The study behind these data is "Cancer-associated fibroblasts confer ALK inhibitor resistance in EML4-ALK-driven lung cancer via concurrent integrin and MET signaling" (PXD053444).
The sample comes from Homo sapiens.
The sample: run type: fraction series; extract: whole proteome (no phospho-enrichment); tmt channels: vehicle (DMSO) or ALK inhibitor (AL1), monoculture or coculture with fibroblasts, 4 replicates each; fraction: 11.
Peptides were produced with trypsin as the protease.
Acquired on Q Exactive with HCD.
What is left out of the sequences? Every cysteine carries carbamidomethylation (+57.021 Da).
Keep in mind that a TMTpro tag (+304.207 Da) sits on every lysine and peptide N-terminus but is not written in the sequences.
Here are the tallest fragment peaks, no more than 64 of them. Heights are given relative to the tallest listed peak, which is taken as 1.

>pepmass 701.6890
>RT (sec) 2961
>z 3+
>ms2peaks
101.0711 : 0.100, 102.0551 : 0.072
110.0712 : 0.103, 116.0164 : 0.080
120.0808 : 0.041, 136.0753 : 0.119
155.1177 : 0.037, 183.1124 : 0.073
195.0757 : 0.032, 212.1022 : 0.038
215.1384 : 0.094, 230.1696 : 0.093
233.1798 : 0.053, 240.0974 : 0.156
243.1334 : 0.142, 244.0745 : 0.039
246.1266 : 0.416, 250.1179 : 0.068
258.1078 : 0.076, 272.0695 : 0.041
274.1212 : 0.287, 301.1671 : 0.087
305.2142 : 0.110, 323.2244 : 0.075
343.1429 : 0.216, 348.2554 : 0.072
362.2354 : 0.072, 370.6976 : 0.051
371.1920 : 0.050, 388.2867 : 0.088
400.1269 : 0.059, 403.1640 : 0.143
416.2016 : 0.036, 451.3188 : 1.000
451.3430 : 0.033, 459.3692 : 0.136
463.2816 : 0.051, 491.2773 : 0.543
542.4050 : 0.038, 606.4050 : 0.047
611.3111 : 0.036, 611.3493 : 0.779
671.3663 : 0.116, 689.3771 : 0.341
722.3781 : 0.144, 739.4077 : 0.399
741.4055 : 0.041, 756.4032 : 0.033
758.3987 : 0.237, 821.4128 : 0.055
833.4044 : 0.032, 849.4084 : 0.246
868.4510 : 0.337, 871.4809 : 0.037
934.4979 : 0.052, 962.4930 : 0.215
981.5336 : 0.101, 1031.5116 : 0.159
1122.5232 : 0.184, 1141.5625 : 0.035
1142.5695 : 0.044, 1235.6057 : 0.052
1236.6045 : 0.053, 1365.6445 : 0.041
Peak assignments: y1 +K at 451.32, y2 +C at 611.35, y3 +Q at 739.41, y4 +E at 868.45, y5 +I at 981.53, y6 +C at 1141.56, b1 +G at 362.24, b2 +E at 491.28, b4 +PT at 689.38, b5 +C at 849.41, b6 +L at 962.49, b7 +C at 1122.52, b8 +I at 1235.61, y3-17 at 722.38, b4-18 at 671.37, a2 at 463.28, a5 at 821.41, a6 at 934.50, internal-IE-28 at 215.14, internal-EQ-18 at 240.10, internal-IE at 243.13, internal-CL-28 at 246.13, internal-EQ at 258.11, internal-CL at 274.12, internal-IEQ at 371.19, internal-CIE at 403.16, imm(Q) at 101.07, imm(E) at 102.06, cleaved tag at 305.21, y6 13C at 1142.57, b8 13C at 1236.60
Best hit: GEPTCLCIEQCK (99%)
Mods: only the fixed ones
Error: -0.2 ppm
Backbone bonds with an ion: 10 of 11
From protein: Follistatin-related protein 1 (FSTL1, Q12841)
Neutral mass: 2102.045 Da